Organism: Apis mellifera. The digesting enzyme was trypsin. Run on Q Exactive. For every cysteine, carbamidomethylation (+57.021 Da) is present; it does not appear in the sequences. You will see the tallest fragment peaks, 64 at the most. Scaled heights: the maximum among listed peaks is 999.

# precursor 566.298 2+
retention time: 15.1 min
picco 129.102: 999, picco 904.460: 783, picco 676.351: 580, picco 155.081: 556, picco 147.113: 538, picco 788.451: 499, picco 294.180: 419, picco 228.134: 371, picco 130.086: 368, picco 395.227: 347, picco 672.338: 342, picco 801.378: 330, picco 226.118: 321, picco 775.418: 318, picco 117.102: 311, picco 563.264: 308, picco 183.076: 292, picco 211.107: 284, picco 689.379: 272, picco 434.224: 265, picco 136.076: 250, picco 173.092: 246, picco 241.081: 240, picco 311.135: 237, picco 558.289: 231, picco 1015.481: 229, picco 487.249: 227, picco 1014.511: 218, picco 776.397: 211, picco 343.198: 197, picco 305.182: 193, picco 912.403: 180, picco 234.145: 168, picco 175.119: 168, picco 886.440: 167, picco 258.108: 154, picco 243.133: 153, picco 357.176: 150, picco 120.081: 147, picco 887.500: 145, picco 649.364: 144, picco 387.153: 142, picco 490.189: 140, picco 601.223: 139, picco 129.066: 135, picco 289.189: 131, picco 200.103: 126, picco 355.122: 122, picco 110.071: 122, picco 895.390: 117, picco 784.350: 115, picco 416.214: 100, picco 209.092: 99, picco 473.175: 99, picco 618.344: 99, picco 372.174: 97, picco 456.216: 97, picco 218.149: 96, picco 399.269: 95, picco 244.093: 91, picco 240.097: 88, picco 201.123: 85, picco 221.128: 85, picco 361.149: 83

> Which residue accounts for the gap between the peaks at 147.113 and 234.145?
Gap of 87.032 observed, consistent with residue mass 87.032 for serine (S).

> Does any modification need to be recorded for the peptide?
No, none to report.

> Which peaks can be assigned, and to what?
y1 +K	147.113
y2 +S	234.145
y3 +A	305.182
y4 +E	434.224
y5 +E	563.264
y6 +L	676.351
y7 +V	775.418
y8 +E	904.460
b2 +VQ	228.134
b3 +E	357.176
y1-H2O	129.102
y1-NH3	130.086
y4-H2O	416.214
y9-H2O	1014.511
b2-NH3	211.107
int LEE	372.174

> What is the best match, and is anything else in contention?
VQEVLEEASK [secure]
Looks chimeric with: DKVVADTLAAK/2 at m/z 565.82, with y2 218.149, y3 289.189, b3 343.198, y6 618.344, y7 689.379, y8 788.451